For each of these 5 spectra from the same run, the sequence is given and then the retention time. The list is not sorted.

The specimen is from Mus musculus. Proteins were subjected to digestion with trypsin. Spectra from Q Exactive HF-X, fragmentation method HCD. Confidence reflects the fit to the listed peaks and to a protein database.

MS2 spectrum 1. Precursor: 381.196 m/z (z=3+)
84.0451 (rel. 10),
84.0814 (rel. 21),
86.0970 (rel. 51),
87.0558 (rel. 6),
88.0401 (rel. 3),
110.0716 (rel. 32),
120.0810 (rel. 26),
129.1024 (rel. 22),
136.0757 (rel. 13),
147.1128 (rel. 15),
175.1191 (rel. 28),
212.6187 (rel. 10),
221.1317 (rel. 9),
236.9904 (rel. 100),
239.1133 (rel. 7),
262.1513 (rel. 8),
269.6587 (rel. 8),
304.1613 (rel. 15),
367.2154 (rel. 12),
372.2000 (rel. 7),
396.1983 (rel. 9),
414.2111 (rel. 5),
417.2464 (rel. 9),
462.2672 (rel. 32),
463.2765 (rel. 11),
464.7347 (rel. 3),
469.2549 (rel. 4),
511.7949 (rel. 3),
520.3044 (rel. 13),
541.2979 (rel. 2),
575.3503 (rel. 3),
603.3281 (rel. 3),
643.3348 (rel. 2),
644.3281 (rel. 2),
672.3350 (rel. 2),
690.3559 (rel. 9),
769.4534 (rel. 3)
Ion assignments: 175.1191 -> y1 +R, 304.1613 -> y2 +E, 417.2464 -> y3 +I, 603.3281 -> y4 +W, 690.3559 -> y5 +S, 414.2111 -> y6++ +H, 464.7347 -> y7++ +T, 87.0558 -> a1, 84.0451 -> imm E-H2O, 86.0970 -> imm L/I, 110.0716 -> imm H
Matches:
1. NVTHSWIER - 99%
Likely also present: TNRPPLSLSR, charge 3, m/z 380.89; its peaks: 262.1513 -> y2, 372.2000 -> b3, 462.2672 -> y4, 469.2549 -> b4, 575.3503 -> y5, 769.4534 -> y7
RT (min): 30.1

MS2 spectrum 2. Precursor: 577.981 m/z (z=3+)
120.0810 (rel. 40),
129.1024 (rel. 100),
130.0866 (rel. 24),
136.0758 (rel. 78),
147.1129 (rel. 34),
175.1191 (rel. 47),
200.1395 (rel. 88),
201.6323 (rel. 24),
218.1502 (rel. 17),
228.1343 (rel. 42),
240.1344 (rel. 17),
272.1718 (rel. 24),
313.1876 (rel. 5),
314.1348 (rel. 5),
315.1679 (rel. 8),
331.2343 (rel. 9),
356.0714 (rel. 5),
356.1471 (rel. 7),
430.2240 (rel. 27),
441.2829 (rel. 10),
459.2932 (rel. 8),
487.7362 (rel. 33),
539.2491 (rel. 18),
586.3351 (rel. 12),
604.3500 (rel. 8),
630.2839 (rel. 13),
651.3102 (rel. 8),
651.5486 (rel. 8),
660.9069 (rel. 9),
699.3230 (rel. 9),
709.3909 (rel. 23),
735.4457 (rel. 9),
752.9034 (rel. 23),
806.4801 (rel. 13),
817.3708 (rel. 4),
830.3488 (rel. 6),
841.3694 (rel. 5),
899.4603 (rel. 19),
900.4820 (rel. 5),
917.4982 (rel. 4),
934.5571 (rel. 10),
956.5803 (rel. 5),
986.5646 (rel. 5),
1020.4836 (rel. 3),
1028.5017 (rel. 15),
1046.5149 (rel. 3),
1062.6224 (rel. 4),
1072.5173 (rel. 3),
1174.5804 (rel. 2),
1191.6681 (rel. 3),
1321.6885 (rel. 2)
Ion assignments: 147.1129 -> y1 +K, 218.1502 -> y2 +A, 331.2343 -> y3 +L, 459.2932 -> y4 +Q, 735.4457 -> y6 +YI, 806.4801 -> y7 +A, 1062.6224 -> y9 +KQ, 1191.6681 -> y10 +E, 709.3909 -> y12++ +PE, 752.9034 -> y13++ +S, 228.1343 -> b2 +NL, 315.1679 -> b3 +S, 129.1024 -> y1-H2O, 130.0866 -> y1-NH3, 441.2829 -> y4-H2O, 917.4982 -> y8-NH3, 200.1395 -> a2, 313.1876 -> internal-QLA, 314.1348 -> internal-SPE, 356.1471 -> internal-PEE, 136.0758 -> imm Y
Matches:
1. NLSPEEKQAYIQLAK - 99%
RT (min): 45.7

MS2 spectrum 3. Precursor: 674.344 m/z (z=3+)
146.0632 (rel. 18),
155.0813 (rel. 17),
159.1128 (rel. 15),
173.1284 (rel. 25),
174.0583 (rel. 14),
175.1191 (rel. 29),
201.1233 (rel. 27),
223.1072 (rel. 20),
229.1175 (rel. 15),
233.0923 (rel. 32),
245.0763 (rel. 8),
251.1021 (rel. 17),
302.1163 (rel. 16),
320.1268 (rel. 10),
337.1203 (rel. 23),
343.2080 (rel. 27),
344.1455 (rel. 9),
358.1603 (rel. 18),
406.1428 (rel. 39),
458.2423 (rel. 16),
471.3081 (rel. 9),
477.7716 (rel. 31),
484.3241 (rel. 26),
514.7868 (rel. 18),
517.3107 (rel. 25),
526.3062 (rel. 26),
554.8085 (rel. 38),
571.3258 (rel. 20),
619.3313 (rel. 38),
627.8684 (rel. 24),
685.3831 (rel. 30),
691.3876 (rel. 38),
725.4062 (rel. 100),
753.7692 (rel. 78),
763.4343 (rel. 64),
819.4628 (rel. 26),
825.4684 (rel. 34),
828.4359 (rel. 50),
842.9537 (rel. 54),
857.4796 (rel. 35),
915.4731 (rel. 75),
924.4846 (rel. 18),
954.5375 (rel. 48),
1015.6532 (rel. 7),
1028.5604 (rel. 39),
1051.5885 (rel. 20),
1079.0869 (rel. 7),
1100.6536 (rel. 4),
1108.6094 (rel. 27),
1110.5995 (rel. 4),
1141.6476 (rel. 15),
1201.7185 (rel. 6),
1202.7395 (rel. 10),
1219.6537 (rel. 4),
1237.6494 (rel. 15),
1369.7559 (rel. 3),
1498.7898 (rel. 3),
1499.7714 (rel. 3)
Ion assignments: 175.1191 -> y1 +R, 343.2080 -> y3 +PA, 471.3081 -> y4 +K, 691.3876 -> y6 +GY, 915.4731 -> y8 +SH, 458.2423 -> y8++, 1028.5604 -> y9 +I, 514.7868 -> y9++, 1141.6476 -> y10 +L, 571.3258 -> y10++, 627.8684 -> y11++ +L, 1369.7559 -> y12 +D, 685.3831 -> y12++, 1498.7898 -> y13 +E, 842.9537 -> y15++ +SV, 924.4846 -> y16++ +Y, 174.0583 -> b1 +(+42.01)-M, 337.1203 -> b2 +Y, 406.1428 -> b3-H2O, 146.0632 -> a1, 344.1455 -> internal-VED, 358.1603 -> internal-EDL
Matches:
1. (+42.01)-MYSVEDLLISHGYKPAR - 99%
RT (min): 78.8

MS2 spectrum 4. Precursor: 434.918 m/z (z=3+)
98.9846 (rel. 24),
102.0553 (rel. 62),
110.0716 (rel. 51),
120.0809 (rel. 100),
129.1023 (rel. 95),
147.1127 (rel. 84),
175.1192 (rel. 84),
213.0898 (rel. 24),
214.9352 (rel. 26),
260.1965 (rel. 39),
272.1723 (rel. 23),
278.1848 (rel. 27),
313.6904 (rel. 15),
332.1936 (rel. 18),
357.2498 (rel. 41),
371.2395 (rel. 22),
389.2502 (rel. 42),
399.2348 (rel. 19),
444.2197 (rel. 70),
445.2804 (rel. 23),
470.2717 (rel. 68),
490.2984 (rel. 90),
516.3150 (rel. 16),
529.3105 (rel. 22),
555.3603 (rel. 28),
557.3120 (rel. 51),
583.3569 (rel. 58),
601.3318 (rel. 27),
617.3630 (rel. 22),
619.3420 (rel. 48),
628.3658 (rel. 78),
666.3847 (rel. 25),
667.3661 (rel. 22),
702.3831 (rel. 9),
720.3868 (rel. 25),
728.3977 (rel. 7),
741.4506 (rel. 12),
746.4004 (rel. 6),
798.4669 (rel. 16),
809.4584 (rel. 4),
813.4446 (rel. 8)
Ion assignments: 175.1192 -> y1 +R, 389.2502 -> y3 +TL, 490.2984 -> y4 +T, 619.3420 -> y5 +E, 720.3868 -> y6 +T, 399.2348 -> b3 +LRE, 470.2717 -> b4 +A, 583.3569 -> b5 +L, 813.4446 -> b7 +TE, 601.3318 -> y5-H2O, 702.3831 -> y6-H2O, 371.2395 -> a3, 555.3603 -> a5, 102.0553 -> imm E
Matches:
1. LREALTETTLR - 99%
RT (min): 36.2

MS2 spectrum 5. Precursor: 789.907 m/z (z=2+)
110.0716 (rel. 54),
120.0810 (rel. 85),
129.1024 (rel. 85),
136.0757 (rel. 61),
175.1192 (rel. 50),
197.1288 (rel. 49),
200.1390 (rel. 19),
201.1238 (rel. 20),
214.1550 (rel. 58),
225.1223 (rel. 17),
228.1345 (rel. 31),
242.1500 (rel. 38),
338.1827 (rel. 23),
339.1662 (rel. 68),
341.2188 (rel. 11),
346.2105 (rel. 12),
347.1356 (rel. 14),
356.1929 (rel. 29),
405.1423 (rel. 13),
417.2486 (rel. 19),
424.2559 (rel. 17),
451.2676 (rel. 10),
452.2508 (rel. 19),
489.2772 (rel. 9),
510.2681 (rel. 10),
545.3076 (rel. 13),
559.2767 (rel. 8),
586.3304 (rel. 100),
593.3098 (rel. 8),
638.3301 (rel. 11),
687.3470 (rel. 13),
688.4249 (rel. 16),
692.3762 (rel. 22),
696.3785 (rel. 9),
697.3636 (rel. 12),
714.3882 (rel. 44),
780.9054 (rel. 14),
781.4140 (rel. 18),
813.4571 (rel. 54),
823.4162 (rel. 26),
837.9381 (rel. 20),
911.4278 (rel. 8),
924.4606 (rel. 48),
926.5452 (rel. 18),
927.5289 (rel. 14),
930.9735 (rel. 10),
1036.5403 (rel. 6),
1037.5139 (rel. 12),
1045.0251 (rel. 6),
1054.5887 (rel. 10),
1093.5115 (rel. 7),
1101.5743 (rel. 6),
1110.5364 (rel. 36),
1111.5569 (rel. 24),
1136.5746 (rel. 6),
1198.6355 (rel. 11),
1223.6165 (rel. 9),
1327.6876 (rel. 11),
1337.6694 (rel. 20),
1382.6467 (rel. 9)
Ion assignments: 346.2105 -> y3 +AQK, 417.2486 -> y4 +A, 545.3076 -> y5 +Q, 692.3762 -> y6 +F, 823.4162 -> y7 +M, 924.4606 -> y8 +T, 1110.5364 -> y9 +W, 1223.6165 -> y10 +L, 1337.6694 -> y11 +N, 242.1500 -> b2 +QI, 356.1929 -> b3 +N, 129.1024 -> y1-H2O, 1093.5115 -> y9-NH3, 225.1223 -> b2-NH3, 338.1827 -> b3-H2O, 339.1662 -> b3-NH3, 451.2676 -> b4-H2O, 452.2508 -> b4-NH3, 638.3301 -> b5-NH3, 214.1550 -> a2, 780.9054 -> prec-H2O++, 341.2188 -> internal-INL, 120.0810 -> imm F, 781.4140 -> prec-H2O++ iso1
Matches:
1. QINLWTMFQAAQK - 99%
RT (min): 87.1